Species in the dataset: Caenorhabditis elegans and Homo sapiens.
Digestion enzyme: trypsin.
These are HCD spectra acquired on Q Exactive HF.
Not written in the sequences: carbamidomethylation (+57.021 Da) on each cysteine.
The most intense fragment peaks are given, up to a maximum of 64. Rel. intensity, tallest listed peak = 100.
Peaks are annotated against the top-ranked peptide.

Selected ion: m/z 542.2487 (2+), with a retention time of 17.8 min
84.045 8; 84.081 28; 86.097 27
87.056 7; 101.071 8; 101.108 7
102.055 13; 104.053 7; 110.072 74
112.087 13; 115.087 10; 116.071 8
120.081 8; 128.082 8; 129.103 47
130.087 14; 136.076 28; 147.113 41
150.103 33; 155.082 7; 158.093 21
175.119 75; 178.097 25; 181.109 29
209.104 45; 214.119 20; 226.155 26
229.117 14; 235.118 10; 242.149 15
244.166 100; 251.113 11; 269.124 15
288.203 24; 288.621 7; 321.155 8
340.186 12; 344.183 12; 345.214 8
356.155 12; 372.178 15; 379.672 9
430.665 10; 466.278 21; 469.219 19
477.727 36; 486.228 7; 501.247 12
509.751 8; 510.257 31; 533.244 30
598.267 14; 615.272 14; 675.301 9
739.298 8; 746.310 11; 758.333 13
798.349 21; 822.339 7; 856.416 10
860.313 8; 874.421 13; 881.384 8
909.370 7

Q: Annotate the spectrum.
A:
- y1 +R, 175.119
- y3 +MY, 469.219
- y4 +E, 598.267
- y6 +AE, 798.349
- y7^2 +R, 477.727
- b4, 486.228
- b5 +E, 615.272
- b6 +M, 746.310
- b7 +Y, 909.370
- y1-NH3, 158.093
- y2-NH3, 321.155
- b2-NH3, 269.124
- a1, 102.055
- a7, 881.384
- parent-H2O^2, 533.244
- immonium E-H2O, 84.045
- immonium M, 104.053
- immonium R-NH3, 112.087
- immonium Y, 136.076

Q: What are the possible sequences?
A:
- ERAEEMYR [0.99]